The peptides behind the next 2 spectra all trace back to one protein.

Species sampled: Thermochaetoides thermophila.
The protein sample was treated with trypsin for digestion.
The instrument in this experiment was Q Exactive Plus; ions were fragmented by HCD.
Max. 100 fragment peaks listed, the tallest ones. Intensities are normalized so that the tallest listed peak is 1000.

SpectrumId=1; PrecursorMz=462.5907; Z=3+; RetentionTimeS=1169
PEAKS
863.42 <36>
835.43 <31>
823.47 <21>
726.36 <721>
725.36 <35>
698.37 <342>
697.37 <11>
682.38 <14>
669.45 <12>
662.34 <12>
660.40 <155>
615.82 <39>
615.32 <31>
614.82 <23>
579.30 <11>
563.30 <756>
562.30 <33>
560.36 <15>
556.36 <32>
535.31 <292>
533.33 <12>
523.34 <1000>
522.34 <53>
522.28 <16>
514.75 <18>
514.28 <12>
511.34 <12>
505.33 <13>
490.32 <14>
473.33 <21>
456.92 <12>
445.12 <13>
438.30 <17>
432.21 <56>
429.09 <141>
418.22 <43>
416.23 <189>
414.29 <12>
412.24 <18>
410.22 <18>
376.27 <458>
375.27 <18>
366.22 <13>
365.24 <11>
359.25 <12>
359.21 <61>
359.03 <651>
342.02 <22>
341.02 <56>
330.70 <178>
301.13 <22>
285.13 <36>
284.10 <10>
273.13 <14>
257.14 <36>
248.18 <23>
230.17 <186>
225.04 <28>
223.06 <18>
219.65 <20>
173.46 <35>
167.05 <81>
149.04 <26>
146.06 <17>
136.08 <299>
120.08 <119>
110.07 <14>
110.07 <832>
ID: (+229.16)-EGFYHFK(+229.16) [very high, 99%]
Marked peaks: 110.07 -> imm(H), 120.08 -> imm(F), 136.08 -> imm(Y), 230.17 -> intact tag, 257.14 -> int(HF-CO), 273.13 -> int(YH-CO), 285.13 -> int(HF), 301.13 -> int(YH), 330.70 -> y3²⁺, 359.21 -> b1, 359.25 -> y1-NH3, 376.27 -> y1, 412.24 -> y4²⁺, 416.23 -> b2, 432.21 -> b5²⁺, 505.33 -> y2-H2O, 514.28 -> y6²⁺, 523.34 -> y2, 535.31 -> a3, 563.30 -> b3, 660.40 -> y3, 698.37 -> a4, 726.36 -> b4, 823.47 -> y4, 835.43 -> a5, 863.42 -> b5

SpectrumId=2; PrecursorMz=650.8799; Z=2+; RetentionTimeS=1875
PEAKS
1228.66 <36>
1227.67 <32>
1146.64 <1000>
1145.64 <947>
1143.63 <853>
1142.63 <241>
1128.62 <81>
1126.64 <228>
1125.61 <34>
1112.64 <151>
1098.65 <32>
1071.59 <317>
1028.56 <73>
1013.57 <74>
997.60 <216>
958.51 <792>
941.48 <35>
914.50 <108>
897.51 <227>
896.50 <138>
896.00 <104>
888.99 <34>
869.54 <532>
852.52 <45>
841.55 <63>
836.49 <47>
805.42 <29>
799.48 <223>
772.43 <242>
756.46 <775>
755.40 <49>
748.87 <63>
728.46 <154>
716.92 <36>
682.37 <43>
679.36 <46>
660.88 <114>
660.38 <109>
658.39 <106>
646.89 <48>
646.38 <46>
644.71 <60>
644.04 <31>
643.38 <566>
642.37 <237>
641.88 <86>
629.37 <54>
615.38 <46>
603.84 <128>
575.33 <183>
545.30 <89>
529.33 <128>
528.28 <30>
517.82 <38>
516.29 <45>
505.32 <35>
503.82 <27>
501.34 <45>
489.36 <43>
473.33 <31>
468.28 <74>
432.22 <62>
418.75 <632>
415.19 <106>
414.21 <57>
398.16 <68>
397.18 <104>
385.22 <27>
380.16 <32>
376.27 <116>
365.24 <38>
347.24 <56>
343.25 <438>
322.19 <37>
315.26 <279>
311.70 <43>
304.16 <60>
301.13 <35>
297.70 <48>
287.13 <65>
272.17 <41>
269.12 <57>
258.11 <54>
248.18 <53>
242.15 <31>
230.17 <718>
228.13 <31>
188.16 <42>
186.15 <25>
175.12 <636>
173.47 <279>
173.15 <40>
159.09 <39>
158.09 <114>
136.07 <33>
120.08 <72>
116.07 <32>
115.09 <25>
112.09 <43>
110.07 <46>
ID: (+229.16)-LWNLIQER [very high, 99%]
Marked peaks: 112.09 -> imm(R-NH3), 158.09 -> y1-NH3, 159.09 -> imm(W), 175.12 -> y1, 228.13 -> int(NL), 230.17 -> intact tag, 242.15 -> int(IQ), 258.11 -> int(QE), 287.13 -> y2-NH3, 301.13 -> int(WN), 304.16 -> y2, 315.26 -> a1, 343.25 -> b1, 414.21 -> y3-H2O, 415.19 -> y3-NH3, 432.22 -> y3, 501.34 -> a2, 528.28 -> y4-NH3, 529.33 -> b2, 545.30 -> y4, 615.38 -> a3, 641.88 -> p-H2O²⁺, 642.37 -> p-NH3²⁺, 643.38 -> b3, 658.39 -> y5, 728.46 -> a4, 755.40 -> y6-NH3, 756.46 -> b4, 772.43 -> y6, 841.55 -> a5, 852.52 -> b5-NH3, 869.54 -> b5, 941.48 -> y7-NH3, 958.51 -> y7, 997.60 -> b6, 1098.65 -> a7, 1126.64 -> b7

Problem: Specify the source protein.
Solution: Isocitrate lyase (CTHT_0010800, G0S0P9, Chaetomium thermophilum).

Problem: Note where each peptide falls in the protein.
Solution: LWNLIQER (85-92), EGFYHFK (394-400).

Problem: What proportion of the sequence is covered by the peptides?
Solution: The covered part amounts to 15 of 566 residues (3%).